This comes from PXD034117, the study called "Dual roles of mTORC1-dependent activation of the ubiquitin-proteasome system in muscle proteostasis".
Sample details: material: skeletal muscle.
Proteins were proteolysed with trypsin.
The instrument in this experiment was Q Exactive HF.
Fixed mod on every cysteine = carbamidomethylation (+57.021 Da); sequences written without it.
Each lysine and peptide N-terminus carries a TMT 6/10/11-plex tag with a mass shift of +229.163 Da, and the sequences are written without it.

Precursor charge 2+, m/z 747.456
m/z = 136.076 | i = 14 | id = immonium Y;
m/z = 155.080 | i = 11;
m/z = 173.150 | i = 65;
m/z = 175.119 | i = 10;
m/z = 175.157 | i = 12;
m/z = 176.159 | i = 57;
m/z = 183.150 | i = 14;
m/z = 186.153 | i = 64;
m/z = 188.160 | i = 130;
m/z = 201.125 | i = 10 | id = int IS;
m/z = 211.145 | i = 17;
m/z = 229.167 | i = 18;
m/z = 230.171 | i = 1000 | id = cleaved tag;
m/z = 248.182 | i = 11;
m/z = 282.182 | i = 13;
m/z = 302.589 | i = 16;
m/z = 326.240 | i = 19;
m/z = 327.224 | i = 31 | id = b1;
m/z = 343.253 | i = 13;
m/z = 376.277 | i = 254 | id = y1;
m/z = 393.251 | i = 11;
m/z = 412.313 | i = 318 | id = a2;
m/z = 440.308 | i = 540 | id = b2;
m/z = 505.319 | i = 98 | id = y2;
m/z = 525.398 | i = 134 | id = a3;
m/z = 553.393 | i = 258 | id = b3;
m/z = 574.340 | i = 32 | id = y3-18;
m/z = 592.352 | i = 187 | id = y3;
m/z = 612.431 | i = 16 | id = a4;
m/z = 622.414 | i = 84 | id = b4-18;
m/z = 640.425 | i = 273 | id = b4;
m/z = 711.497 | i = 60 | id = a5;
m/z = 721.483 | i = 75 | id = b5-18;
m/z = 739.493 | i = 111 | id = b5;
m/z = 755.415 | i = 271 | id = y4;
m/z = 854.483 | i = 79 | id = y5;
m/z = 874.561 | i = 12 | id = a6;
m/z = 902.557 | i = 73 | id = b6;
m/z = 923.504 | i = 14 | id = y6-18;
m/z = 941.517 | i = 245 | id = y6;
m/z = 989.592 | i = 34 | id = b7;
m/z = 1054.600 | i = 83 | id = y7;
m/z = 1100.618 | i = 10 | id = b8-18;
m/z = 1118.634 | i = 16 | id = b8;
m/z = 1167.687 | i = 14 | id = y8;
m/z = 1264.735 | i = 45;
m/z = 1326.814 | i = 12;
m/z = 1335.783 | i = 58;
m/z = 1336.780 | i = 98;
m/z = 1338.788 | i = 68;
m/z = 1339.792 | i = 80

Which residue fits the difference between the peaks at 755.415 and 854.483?
A gap of 99.068 fits valine (V), residue mass 99.068.

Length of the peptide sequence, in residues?
9 amino acid residues.

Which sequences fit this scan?
PLISVYSEK
Assignment confidence: 99%

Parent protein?
Large ribosomal subunit protein uL4 (Rpl4, Q9D8E6), residues 6 to 14.